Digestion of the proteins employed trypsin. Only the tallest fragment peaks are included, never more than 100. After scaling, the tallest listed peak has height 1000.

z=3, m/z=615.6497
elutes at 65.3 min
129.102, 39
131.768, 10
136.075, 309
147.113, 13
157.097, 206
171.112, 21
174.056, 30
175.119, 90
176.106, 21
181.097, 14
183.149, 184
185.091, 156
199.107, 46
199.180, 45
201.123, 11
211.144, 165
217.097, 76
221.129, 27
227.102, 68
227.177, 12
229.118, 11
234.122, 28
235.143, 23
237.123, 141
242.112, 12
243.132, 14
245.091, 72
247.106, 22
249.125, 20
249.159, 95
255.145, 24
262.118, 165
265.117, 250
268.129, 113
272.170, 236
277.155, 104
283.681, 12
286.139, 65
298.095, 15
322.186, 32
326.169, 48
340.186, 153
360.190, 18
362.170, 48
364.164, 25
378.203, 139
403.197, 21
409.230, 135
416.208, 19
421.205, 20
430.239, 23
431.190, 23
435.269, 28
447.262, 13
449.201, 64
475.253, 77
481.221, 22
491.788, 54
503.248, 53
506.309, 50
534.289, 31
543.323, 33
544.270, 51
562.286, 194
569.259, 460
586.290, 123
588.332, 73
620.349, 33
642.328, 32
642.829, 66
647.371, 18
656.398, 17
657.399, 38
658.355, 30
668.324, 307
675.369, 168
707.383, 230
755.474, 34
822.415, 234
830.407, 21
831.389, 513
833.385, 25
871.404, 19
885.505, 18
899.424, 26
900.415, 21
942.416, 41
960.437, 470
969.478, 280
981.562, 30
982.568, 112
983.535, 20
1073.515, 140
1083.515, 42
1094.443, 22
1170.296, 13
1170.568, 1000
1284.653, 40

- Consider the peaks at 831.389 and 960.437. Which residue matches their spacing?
  The peaks are 129.048 apart, matching glutamate (E) with residue mass 129.043.

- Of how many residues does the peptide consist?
  15 amino acid residues.

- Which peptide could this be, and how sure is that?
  {"SPTYIIPLEYVC[Carbamidomethyl]HPR": "99%"}

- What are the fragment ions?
  136.075 = immonium Y; 157.097 = a2; 171.112 = int PT-CO; 175.119 = y1; 181.097 = int PT-H2O; 183.149 = int IP-CO; 185.091 = b2; 199.107 = int PT; 199.180 = int II-CO; 211.144 = int IP; 227.177 = int II; 237.123 = int TY-CO; 243.132 = int LE; 247.106 = int TY-H2O; 249.159 = int YI-CO; 255.145 = y2-NH3; 265.117 = int TY; 268.129 = b3-H2O; 272.170 = y2; 277.155 = int YI; 286.139 = b3; 298.095 = int C[Carbamidomethyl]H; 340.186 = int PLE; 360.190 = int TYI-H2O; 362.170 = int PTY; 378.203 = int TYI; 409.230 = y3; 421.205 = a4; 431.190 = b4-H2O; 449.201 = b4; 475.253 = int PTYI; 503.248 = int PLEY; 534.289 = a5; 544.270 = b5-H2O; 562.286 = b5; 569.259 = y4; 642.328 = y10^2; 647.371 = a6; 668.324 = y5; 675.369 = b6; 822.415 = y13-NH3^2; 831.389 = y6; 885.505 = b8; 942.416 = y7-H2O; 960.437 = y7; 1073.515 = y8; 1170.568 = y9

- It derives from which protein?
  Uncharacterized protein (SMACR_07351, A0A8S8ZNR5), residues 408 to 422.

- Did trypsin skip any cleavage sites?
  Zero.

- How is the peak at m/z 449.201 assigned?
  m/z 449.201 is assigned as b4, that is, the first 4 residues (SPTY), charge 1+.